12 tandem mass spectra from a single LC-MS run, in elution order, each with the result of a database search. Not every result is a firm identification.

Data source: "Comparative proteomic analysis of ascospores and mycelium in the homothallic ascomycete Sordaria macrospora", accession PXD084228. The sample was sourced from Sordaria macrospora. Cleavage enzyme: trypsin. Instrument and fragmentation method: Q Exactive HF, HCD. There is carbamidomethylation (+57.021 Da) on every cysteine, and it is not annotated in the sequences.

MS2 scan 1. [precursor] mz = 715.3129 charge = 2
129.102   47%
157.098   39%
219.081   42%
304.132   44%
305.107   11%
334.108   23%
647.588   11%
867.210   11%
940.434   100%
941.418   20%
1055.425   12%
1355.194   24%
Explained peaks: 940.434 is y8, 157.098 is b2, 304.132 is b3, 129.102 is a2, 219.081 is M(+15.99)A internal, 334.108 is M(+15.99)AD internal
Top hit: GVM(+15.99)ADPSTSEYEK
Confidence: 90%
Not ruled out: none found
PTMs: oxidation on M3

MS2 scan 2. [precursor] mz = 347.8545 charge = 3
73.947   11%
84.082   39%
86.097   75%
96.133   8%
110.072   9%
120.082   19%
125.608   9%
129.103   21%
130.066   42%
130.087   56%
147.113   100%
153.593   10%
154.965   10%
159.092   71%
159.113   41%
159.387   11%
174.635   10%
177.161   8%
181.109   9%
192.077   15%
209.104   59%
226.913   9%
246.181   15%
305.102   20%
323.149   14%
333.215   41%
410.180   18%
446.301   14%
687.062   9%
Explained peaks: 147.113 is y1, 246.181 is y2, 333.215 is y3, 446.301 is y4, 209.104 is b2, 323.149 is b3, 410.180 is b4, 129.103 is y1-H2O, 130.087 is y1-NH3, 181.109 is a2, 84.082 is immonium K-NH3, 86.097 is immonium L/I, 110.072 is immonium H, 159.092 is immonium W
Top hit: AHNSWLSVK
Confidence: 99%
Not ruled out: none found
PTMs: none

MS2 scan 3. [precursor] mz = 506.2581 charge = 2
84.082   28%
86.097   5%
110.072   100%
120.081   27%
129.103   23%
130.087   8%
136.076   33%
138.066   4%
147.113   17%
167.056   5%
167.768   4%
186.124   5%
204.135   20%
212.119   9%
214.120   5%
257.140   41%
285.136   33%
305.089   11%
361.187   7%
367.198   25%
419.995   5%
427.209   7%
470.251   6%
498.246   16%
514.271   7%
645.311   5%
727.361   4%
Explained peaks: 147.113 is y1, 204.135 is y2, 367.198 is y3, 514.271 is y4, 285.136 is b2, 427.209 is b4, 498.246 is b5, 645.311 is b6, 129.103 is y1-H2O, 130.087 is y1-NH3, 186.124 is y2-H2O, 257.140 is a2, 470.251 is a5, 214.120 is AAA internal, 361.187 is FAAA internal, 84.082 is immonium K-NH3, 110.072 is immonium H, 120.081 is immonium F, 136.076 is immonium Y
Top hit: HFAAAFYGK
Confidence: 99%
Not ruled out: none found
PTMs: none

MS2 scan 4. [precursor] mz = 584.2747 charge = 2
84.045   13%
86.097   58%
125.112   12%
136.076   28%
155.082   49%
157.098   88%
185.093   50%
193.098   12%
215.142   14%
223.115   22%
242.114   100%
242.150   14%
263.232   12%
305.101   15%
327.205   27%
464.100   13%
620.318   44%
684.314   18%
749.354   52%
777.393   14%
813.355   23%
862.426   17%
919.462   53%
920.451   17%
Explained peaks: 684.314 is y5, 813.355 is y6, 185.093 is b2, 242.114 is b3, 620.318 is y5-CH4SO, 749.354 is y6-CH4SO, 919.462 is y8-CH4SO, 157.098 is a2, 155.082 is PG internal, 84.045 is immonium E-H2O, 86.097 is immonium L/I, 136.076 is immonium Y
Top hit: SPGLEQYAM(+15.99)R
Confidence: 90%
Not ruled out: none found
PTMs: oxidation on M9

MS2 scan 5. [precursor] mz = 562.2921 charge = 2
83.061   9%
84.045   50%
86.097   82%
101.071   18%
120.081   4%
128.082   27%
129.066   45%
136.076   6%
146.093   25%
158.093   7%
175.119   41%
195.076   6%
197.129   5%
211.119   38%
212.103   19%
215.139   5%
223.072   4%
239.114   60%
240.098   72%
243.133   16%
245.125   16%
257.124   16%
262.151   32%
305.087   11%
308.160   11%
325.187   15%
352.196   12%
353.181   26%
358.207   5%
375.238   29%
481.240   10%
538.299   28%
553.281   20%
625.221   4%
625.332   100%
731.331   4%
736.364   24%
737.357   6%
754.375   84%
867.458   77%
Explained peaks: 175.119 is y1, 262.151 is y2, 375.238 is y3, 538.299 is y4, 625.332 is y5, 754.375 is y6, 867.458 is y7, 257.124 is b2, 158.093 is y1-NH3, 245.125 is y2-NH3, 358.207 is y3-NH3, 736.364 is y6-H2O, 239.114 is b2-H2O, 240.098 is b2-NH3, 352.196 is b3-H2O, 353.181 is b3-NH3, 481.240 is b4-H2O, 731.331 is b6-H2O, 101.071 is a1, 553.281 is precursor-H2O^2, 215.139 is LE-CO internal, 243.133 is LE internal, 84.045 is immonium E-H2O, 86.097 is immonium L/I, 136.076 is immonium Y
Top hit: QQLESYISR
Confidence: 99%
Not ruled out: none found
PTMs: none

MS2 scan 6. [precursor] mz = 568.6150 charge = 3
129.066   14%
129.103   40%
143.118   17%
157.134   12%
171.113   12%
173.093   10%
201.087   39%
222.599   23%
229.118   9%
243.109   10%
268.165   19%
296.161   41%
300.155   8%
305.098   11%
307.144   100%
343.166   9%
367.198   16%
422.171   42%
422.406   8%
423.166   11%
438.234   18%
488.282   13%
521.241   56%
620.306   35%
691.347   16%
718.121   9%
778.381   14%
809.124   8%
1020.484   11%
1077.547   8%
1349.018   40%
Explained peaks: 307.144 is y2, 422.171 is y3, 521.241 is y4, 620.306 is y5, 691.347 is y6, 778.381 is y7, 1020.484 is y10, 201.087 is b2, 129.103 is y1-H2O, 296.161 is b3-H2O, 367.198 is b4-H2O, 438.234 is b5-H2O, 173.093 is a2, 143.118 is AV-CO internal, 171.113 is AV internal, 229.118 is VE internal, 243.109 is GGQ internal, 300.155 is AVE internal
Top hit: EAIAAVEGGQSAVVDCK
Confidence: 99%
Not ruled out: none found
PTMs: only the fixed ones

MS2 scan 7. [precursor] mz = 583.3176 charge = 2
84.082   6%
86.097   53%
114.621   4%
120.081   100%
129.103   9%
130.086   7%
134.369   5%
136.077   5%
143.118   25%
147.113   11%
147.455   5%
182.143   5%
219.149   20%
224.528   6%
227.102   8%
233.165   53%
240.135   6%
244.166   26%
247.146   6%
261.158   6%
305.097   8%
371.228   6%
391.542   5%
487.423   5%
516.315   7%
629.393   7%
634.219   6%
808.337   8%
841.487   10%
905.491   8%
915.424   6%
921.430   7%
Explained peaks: 147.113 is y1, 516.315 is y4, 629.393 is y5, 905.491 is y7, 261.158 is b2, 129.103 is y1-H2O, 130.086 is y1-NH3, 371.228 is y3-NH3, 233.165 is a2, 84.082 is immonium K-NH3, 86.097 is immonium L/I, 120.081 is immonium F
Top hit: FIEM(+15.99)IQQIK
Confidence: 95%
Not ruled out: none found
PTMs: oxidation on M4

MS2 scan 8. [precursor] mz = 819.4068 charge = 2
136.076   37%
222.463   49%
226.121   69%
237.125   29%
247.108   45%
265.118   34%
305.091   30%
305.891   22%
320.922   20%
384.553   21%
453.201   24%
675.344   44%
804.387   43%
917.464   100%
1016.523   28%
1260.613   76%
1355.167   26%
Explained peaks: 675.344 is y6, 804.387 is y7, 917.464 is y8, 1016.523 is y9, 1260.613 is y11, 265.118 is b2, 247.108 is b2-H2O, 237.125 is a2, 136.076 is immonium Y
Top hit: YTIDEVIEADKEGR
Confidence: 90%
Not ruled out: none found
PTMs: none

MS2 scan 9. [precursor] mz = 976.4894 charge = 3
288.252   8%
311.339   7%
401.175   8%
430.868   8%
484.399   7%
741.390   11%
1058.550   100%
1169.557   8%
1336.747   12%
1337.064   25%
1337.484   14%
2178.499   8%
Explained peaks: 1058.550 is y10, 401.175 is b3, 741.390 is b6, 1169.557 is b10
Top hit: REDVQIGQQDLLNM(+15.99)NVPGSITEEGIR
Confidence: 60%
Not ruled out: something else (prob. 40%)

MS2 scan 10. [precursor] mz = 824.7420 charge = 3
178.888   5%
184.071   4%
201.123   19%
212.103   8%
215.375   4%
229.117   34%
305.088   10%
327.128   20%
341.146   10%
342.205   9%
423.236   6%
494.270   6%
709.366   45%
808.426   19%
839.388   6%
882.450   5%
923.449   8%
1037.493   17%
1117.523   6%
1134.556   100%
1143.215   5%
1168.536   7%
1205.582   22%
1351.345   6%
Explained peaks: 423.236 is y3, 494.270 is y4, 709.366 is y6, 808.426 is y7, 923.449 is y8, 1037.493 is y9, 1134.556 is y10, 1205.582 is y11, 229.117 is b2, 342.205 is b3, 882.450 is b8, 1168.536 is b11, 1117.523 is y10-NH3, 201.123 is a2, 212.103 is PN internal, 327.128 is PND internal, 341.146 is PDQ internal
Top hit: VELSPDQLGDNVAPNDVSQAFTR
Confidence: 99%
Not ruled out: none found
PTMs: none

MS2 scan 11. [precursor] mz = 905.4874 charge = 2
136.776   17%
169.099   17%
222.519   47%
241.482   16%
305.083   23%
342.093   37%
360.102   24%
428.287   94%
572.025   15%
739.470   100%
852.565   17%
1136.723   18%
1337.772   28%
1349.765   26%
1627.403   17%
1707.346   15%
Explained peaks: 428.287 is y4, 739.470 is y7, 852.565 is y8, 1136.723 is y11, 1337.772 is y13, 360.102 is b3, 342.093 is b3-H2O, 169.099 is PA internal
Top hit: EDDISNGLNLPLTPALK
Confidence: 90%
Not ruled out: none found
PTMs: none

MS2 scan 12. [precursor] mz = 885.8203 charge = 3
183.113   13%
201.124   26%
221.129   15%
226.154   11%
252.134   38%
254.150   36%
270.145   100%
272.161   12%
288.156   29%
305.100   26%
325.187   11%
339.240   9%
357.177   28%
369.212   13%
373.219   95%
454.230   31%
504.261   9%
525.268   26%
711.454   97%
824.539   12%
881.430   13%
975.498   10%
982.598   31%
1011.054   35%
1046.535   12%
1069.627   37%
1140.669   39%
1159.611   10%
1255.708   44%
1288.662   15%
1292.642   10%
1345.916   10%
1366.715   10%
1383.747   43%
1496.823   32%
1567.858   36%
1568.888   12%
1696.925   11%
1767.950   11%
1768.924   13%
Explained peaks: 373.219 is y3, 711.454 is y6, 824.539 is y7, 982.598 is y9, 1069.627 is y10, 1140.669 is y11, 1255.708 is y12, 1383.747 is y13, 1496.823 is y14, 1567.858 is y15, 1696.925 is y16, 1767.950 is y17, 1011.054 is y20^2, 201.124 is b2, 288.156 is b3, 1159.611 is b12, 1366.715 is y13-NH3, 183.113 is b2-H2O, 270.145 is b3-H2O, 369.212 is b4-H2O, 226.154 is KP internal, 254.150 is PGV internal, 325.187 is PGVA internal, 339.240 is PLK internal, 357.177 is LQD internal, 454.230 is PGVAE internal, 525.268 is PGVAEA internal
Top hit: LSSVTFPGVAEALQDASGTLPLKPTR
Confidence: 99%
Not ruled out: none found
PTMs: none
Likely co-fragmented peptide: GLTLVEIADGVTVDEIK/2 at m/z 886.49, with 272.161 is b3, 975.498 is y9, 1046.535 is y10, 1288.662 is y12